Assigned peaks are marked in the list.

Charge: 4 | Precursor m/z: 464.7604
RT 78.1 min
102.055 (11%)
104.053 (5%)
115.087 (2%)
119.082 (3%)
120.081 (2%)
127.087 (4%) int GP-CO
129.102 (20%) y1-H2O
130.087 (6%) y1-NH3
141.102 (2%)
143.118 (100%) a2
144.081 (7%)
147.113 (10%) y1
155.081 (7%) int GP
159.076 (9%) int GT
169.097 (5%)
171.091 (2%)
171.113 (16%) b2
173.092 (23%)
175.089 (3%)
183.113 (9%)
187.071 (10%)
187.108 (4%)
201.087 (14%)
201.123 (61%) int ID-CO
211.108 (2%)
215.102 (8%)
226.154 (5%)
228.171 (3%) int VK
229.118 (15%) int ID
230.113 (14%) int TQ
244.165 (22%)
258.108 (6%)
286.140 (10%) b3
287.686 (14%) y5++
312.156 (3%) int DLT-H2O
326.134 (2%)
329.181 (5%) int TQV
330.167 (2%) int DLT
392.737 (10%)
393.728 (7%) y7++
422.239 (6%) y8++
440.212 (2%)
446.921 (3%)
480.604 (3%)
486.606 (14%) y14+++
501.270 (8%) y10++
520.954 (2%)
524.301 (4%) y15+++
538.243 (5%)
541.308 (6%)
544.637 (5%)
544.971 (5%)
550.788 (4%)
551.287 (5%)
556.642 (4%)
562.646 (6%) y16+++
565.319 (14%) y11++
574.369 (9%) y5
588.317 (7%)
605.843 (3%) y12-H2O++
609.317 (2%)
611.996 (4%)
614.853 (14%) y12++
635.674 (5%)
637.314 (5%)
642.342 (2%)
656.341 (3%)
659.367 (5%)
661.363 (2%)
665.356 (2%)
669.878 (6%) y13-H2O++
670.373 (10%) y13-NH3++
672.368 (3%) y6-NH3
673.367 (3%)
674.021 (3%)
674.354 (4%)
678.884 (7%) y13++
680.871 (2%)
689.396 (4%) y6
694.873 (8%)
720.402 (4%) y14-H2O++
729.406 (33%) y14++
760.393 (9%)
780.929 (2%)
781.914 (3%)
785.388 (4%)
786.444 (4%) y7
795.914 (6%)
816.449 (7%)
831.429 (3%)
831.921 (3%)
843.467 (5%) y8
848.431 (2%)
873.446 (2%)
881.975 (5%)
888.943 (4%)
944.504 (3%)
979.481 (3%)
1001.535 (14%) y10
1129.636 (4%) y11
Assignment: GIDLTQVKGTGPDGRITK [99%]
PTMs: none; Theoretical neutral mass: 1855.0163 Da; Precursor error: -2.1 ppm; Share of listed intensity explained: 60%; Cleavages seen: 12 of 17; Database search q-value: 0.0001; Protein match: Dihydrolipoyllysine-residue acetyltransferase component of pyruvate dehydrogenase complex, mitochondrial (DLAT, P10515); Protein positions: 369-386

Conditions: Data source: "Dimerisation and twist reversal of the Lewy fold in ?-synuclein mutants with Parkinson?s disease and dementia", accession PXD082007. The sample was prepared from Homo sapiens. Sample details: material: brain; extract: sarkosyl-insoluble fraction; method: label-free LC-MS/MS, Q Exactive Plus. Proteins were subjected to digestion with trypsin. Spectra were acquired by HCD fragmentation.